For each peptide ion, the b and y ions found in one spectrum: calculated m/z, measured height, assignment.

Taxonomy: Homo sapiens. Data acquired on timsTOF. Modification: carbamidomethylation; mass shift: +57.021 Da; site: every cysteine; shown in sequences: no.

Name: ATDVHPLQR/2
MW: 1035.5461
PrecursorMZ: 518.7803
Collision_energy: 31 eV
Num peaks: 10
288.1190 31 b3
387.1874 20 b4
416.2616 18 y3
513.3143 100 y4
524.2463 29 b5
650.3733 65 y5
734.3832 15 b7
749.4417 21 y6
862.4418 15 b8
864.4686 11 y7

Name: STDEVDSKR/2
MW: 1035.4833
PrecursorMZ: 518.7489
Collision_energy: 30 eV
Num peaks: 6
390.2459 36 y3
505.2729 55 y4
604.3413 100 y5
647.2519 49 b6
733.3839 42 y6
848.4108 37 y7

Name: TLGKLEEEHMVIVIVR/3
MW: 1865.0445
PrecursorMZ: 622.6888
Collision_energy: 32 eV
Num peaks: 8
519.2667 84 b9(2+)
584.7870 60 b10(2+)
599.4239 55 y5
634.3212 85 b11(2+)
677.3634 96 y11(2+)
698.4923 92 y6
826.4636 100 y14(2+)
900.4673 35 b8

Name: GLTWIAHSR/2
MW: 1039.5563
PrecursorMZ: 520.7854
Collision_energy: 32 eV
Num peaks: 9
262.1510 58 y2
272.1605 44 b3
399.2099 22 y3
470.2470 100 y4
571.3239 47 b5
583.3311 73 y5
769.4104 46 y6
866.4519 54 b8
870.4581 39 y7

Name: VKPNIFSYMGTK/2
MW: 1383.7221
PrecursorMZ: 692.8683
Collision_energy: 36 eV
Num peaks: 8
305.1819 66 y3
436.2224 99 y4
599.2858 78 y5
686.3178 54 y6
833.3862 46 y7
946.4703 65 y8
1060.5132 53 y9
1157.5659 100 y10

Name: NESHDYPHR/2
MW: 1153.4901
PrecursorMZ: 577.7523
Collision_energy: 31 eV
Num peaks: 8
312.1779 54 y2
409.2306 27 y3
572.2939 35 y4
583.2107 100 b5
687.3209 58 y5
746.2740 18 b6
824.3798 36 y6
911.4119 71 y7